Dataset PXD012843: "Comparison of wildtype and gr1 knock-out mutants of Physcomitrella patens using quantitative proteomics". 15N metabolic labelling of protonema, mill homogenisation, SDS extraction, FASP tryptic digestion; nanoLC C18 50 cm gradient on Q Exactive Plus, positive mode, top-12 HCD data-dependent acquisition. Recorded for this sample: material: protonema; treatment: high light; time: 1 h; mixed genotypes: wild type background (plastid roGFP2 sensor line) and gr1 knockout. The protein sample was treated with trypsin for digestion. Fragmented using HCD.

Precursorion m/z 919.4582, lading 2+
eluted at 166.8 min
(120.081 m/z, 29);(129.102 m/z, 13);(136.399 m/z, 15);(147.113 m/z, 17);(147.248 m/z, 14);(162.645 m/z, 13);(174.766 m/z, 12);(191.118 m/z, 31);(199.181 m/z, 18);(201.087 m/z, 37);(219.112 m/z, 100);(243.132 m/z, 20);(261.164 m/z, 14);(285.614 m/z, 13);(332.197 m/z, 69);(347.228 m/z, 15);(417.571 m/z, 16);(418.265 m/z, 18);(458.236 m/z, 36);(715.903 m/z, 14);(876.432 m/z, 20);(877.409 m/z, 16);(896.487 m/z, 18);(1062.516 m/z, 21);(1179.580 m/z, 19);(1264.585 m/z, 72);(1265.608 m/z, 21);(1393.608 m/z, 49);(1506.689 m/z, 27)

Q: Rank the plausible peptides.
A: FALLESDSVDDDLASLK (prob. 99%)

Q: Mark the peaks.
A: 120.081 = immonium F | 129.102 = y1-H2O | 147.113 = y1 | 191.118 = a2 | 219.112 = b2 | 243.132 = internal LE | 332.197 = b3 | 347.228 = y3 | 418.265 = y4 | 876.432 = y8 | 1062.516 = y10 | 1264.585 = y12 | 1393.608 = y13 | 1506.689 = y14

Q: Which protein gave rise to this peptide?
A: Membrane-associated 30 kDa protein, chloroplastic (LOC112278312, A0A2K1L3A5), residues 296 to 312.